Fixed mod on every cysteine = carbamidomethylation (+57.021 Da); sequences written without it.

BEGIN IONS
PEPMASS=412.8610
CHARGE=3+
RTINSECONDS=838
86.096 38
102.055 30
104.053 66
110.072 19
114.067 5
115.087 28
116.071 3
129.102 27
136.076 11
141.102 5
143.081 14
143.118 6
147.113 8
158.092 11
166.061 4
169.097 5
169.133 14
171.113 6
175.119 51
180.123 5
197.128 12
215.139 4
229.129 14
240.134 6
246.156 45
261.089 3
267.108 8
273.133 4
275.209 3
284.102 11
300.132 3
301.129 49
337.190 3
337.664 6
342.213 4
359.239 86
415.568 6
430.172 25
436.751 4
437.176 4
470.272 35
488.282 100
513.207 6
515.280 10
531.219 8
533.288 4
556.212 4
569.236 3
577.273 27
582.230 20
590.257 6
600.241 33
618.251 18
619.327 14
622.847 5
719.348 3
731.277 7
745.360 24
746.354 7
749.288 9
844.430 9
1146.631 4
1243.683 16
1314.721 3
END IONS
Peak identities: 175.119: y1+, 246.156: y2+, 359.239: y3+, 180.123: y3++, 488.282: y4+, 619.327: y5+, 301.129: b2+, 430.172: b3+, 531.219: b4+, 618.251: b5+, 749.288: b6+, 158.092: y1-NH3+, 229.129: y2-NH3+, 342.213: y3-NH3+, 470.272: y4-H2O+, 513.207: b4-H2O+, 600.241: b5-H2O+, 731.277: b6-H2O+, 273.133: a2+, 590.257: a5+, 261.089: internal ME, 267.108: internal HE, 86.096: imm(L/I), 102.055: imm(E), 104.053: imm(M), 110.072: imm(H), 136.076: imm(Y)
Ranked matches:
* YHETSMELAR (prob. 99%)
Elemental formula: C52H81N15O18S
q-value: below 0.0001
Protein match: UDP-glucose:glycoprotein glucosyltransferase (SMACR_03536, A0A8S9A3Y6)
Position in protein: 198-207
Protein's organism: Sordaria macrospora
Observed mass: 1235.561 Da
Residues the ladder does not order: Y1-H2

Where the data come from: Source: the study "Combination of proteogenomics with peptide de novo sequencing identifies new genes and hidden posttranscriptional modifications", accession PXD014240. The specimen is from Sordaria macrospora. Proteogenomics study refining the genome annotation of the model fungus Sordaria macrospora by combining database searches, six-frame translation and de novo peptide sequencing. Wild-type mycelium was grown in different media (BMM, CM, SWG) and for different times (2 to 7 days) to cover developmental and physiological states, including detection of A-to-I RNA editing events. Recorded for this sample: strain: R19027 (wild type); genotype: wild type; genome: PRJNA391581; material: mycelium; time: 7 days; medium: BMM liquid medium; method: trypsin digestion, pH 8. The sample was digested using trypsin.